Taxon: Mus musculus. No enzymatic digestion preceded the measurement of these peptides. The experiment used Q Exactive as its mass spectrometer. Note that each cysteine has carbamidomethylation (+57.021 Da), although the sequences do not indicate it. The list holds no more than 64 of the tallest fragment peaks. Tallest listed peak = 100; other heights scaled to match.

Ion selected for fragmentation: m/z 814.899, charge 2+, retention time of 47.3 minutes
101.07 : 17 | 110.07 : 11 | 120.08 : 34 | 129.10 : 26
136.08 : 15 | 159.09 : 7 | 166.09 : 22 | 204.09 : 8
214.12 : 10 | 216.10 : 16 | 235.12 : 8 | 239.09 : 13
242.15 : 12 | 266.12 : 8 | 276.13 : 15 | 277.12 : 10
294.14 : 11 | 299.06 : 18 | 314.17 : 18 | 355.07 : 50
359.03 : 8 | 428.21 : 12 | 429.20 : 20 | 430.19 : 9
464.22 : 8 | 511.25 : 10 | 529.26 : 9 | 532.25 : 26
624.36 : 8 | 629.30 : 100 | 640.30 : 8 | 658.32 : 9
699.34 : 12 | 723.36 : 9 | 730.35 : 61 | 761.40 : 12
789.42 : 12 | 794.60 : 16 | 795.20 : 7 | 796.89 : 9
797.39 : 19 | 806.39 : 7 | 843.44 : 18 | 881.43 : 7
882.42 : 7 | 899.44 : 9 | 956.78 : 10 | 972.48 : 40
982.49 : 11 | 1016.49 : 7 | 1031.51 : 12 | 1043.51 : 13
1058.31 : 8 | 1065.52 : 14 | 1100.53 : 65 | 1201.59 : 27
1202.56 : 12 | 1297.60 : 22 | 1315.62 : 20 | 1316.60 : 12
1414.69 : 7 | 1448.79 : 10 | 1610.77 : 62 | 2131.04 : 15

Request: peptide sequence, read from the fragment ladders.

From precursor m/z 814.899 and charge 2+, the neutral mass comes to 1627.783 Da.

Reading from the C-terminal end, the y series starts at water plus a proton (19.018):
y1 166.09: +147.07 = F
y(n) 532.25: +366.16 = a gap of unknown composition
y(n) 629.30: +97.05 = P
y(n) 730.35: +101.05 = T
y(n) 843.44: +113.09 = L/I
y(n) 972.48: +129.04 = E
y(n) 1043.51: +71.03 = A
y(n) 1100.53: +57.02 = G
y(n) 1201.59: +101.06 = T
y(n) 1315.62: +114.03 = N
y(n) 1414.69: +99.07 = V
Gap from the last y ion to MH+: 214.10 = a gap that fits D + V (order open)

In the b series, reading runs from the N-terminus and begins at a proton (1.007):
b(n) 314.17: +313.16 = a gap of unknown composition
b(n) 428.21: +114.04 = N
b(n) 529.26: +101.05 = T
b(n) 899.44: +370.18 = a gap of unknown composition

Partial sequence: [214.10 Da]VNTGAELTP[366.16 Da]F. L is written for L/I.

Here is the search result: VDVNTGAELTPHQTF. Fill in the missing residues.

VD accounts for the 214.10 gap (calc. 214.095).
HQT accounts for the 366.16 gap (calc. 366.165).
Its calculated mass is 1627.784 Da, and the precursor gives 1627.783.

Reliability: probable
Close rivals: VDVNTGAELTPHTQF (unlikely)
Explained peaks (top candidate): 101.07 [imm(Q)]; 110.07 [imm(H)]; 120.08 [imm(F)]; 166.09 [y1]; 214.12 [internal VN]; 216.10 [internal NT]; 235.12 [internal PH]; 266.12 [internal HQ]; 314.17 [b3]; 428.21 [b4]; 430.19 [internal DVNT]; 464.22 [internal TPHQ]; 511.25 [b5-H2O]; 529.26 [b5]; 532.25 [y4]; 629.30 [y5]; 658.32 [y12++]; 699.34 [y13-NH3++]; 723.36 [b14-H2O++]; 730.35 [y6]; 806.39 [prec-NH3++]; 843.44 [y7]; 881.43 [b9-H2O]; 882.42 [b9-NH3]; 899.44 [b9]; 972.48 [y8]; 1043.51 [y9]; 1100.53 [y10]; 1201.59 [y11]; 1315.62 [y12]; 1414.69 [y13]